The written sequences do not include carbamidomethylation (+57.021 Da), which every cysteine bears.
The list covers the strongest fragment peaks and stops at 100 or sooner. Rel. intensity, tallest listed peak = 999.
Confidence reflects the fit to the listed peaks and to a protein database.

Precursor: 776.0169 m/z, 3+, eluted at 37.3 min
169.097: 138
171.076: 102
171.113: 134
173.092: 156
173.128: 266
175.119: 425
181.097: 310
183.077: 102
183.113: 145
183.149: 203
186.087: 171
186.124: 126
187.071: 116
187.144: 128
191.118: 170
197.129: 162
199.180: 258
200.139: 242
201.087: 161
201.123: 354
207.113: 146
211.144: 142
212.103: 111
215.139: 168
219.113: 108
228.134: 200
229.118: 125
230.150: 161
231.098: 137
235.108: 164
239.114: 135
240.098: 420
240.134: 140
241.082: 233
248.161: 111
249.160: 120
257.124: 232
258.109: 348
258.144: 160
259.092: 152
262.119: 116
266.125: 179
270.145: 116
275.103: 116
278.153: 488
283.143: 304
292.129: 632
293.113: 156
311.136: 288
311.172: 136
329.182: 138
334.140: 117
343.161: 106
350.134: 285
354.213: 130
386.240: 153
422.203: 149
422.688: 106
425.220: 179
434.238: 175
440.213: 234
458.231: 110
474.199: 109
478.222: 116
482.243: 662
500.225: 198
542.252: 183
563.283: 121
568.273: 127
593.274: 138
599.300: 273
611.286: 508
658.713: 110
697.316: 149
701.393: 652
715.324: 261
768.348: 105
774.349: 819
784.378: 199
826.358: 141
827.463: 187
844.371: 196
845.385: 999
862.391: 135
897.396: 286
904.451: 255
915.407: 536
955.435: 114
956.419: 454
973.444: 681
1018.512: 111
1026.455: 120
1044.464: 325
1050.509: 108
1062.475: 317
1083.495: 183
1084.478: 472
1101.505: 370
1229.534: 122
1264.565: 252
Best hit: EAKEQEEAFYQQAYEGFMK - 0.99
Molecular formula: C104H148N24O35S | Theoretical neutral mass: 2325.0260 Da | Error: +1.2 ppm | Bonds covered: 14 of 18 | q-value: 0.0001 | Protein match: DUF2225 domain-containing protein (RIL182_02824, C7GGI5) | Organism: Roseburia intestinalis
Assignments:
173.092,a2
183.077,b2-18
187.071,EG internal
191.118,AF-28 internal
200.139,AK internal
201.087,b2
207.113,AY-28 internal
219.113,AF internal
230.150,KE-28 internal
231.098,EE-28 internal
235.108,AY internal
240.098,EQ-18 internal
240.134,KE-18 internal
241.082,EE-18 internal
257.124,QQ internal
258.109,EQ internal
258.144,KE internal
259.092,EE internal
275.103,YE-18 internal
278.153,y2
292.129,YQ internal
293.113,YE internal
311.172,b3-18
329.182,b3
334.140,EGF internal
350.134,YEG internal
422.688,b7^2
425.220,y3
440.213,b4-18
478.222,y8-18^2
482.243,y4
542.252,y9-18^2
568.273,b5-18
593.274,y5-18
611.286,y5
697.316,b6-18
715.324,b6
774.349,y6
826.358,b7-18
844.371,b7
845.385,y7
897.396,b8-18
915.407,b8
955.435,y8-18
956.419,y8-17
973.444,y8
1044.464,b9-18
1062.475,b9
1083.495,y9-18
1084.478,y9-17
1101.505,y9
1264.565,y10

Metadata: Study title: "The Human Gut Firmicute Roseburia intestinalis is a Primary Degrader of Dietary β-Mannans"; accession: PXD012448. Organism(s): Roseburia intestinalis L1-82. Recorded for this sample: strain: L1-82; genome: PRJNA30005; medium: YCFA with 0.5% glucose; time: mid-exponential phase. Proteins were proteolysed with trypsin. Which instrument and fragmentation? Q Exactive and HCD.